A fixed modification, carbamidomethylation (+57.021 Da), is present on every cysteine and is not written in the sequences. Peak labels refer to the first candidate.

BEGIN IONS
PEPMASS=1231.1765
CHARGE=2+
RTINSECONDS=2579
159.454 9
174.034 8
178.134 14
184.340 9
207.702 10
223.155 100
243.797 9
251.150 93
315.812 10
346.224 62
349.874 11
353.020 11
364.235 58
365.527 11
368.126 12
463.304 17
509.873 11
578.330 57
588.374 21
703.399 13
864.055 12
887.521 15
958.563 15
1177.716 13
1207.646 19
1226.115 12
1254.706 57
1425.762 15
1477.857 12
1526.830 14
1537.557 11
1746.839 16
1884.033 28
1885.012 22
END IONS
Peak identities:
a2 223.155
b2 251.150
b3-H2O 346.224
b3 364.235
b4 463.304
b5 578.330
y5 588.374
y6 703.399
y8 887.521
y9 958.563
b11 1207.646
y12 1254.706
y14 1425.762
y15 1526.830
y18 1884.033
Suggested sequence: HIIVDPFITGNPQAAAIDINTLK
Confidence: 0.99
Share of listed intensity explained: 72% | Order not fixed by the main ion series: H1-I2, P6-I8, G10-N11, P12-A14, A16-I17, I19-K23

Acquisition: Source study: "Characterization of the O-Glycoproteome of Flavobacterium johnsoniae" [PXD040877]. The sample comes from Flavobacterium johnsoniae UW101. Enzymatic digestion was performed using trypsin. Analysis was carried out on Orbitrap Fusion Lumos.